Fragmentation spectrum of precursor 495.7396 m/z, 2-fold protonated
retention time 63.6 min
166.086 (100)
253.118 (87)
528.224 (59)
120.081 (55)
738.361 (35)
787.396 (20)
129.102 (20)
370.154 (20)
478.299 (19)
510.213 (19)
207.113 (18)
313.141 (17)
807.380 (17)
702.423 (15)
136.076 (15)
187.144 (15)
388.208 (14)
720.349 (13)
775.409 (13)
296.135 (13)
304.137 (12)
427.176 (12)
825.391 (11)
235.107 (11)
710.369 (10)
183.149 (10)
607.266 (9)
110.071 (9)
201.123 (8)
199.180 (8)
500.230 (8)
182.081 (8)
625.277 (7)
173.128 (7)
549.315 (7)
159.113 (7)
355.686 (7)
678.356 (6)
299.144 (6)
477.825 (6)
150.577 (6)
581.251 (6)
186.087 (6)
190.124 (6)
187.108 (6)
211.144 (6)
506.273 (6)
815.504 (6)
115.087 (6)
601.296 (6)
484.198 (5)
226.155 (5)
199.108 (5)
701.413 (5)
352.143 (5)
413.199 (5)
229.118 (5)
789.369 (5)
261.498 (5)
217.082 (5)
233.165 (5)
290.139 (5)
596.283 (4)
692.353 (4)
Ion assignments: 166.09 -> y1+ +F | 253.12 -> y2+ +S | 370.15 -> b3+ +TMH | 427.18 -> b4+ +G | 528.22 -> b5+ +T | 625.28 -> b6+ +P | 313.14 -> b6++ | 738.36 -> b7+ +I | 825.39 -> b8+ +S | 413.20 -> b8++ | 235.11 -> y2-H2O+ | 352.14 -> b3-H2O+ | 510.21 -> b5-H2O+ | 607.27 -> b6-H2O+ | 304.14 -> b6-H2O++ | 720.35 -> b7-H2O+ | 807.38 -> b8-H2O+ | 500.23 -> a5+ | 710.37 -> a7+ | 173.13 -> IS-CO internal | 183.15 -> PI-CO internal | 199.11 -> TP internal | 201.12 -> IS internal | 211.14 -> PI internal | 296.14 -> HGT internal | 110.07 -> Imm-H | 120.08 -> Imm-F
First choice: TMHGTPISF
ID confidence: 99%
Modified residues: none | Elemental formula: C44H67N11O13S | Matched intensity: 65% | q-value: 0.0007 | Neutral mass: 989.465 Da | Residues whose order the peaks leave open: T1-H3

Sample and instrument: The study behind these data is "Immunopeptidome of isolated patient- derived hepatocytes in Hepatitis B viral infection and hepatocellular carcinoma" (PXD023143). Sample organism: Homo sapiens. Recorded for this sample: extract: HLA-I bound peptides (immunoprecipitation). The experiment did not involve protease digestion of the sample. The mass spectrometer used was Orbitrap Fusion Lumos, with HCD as the fragmentation method.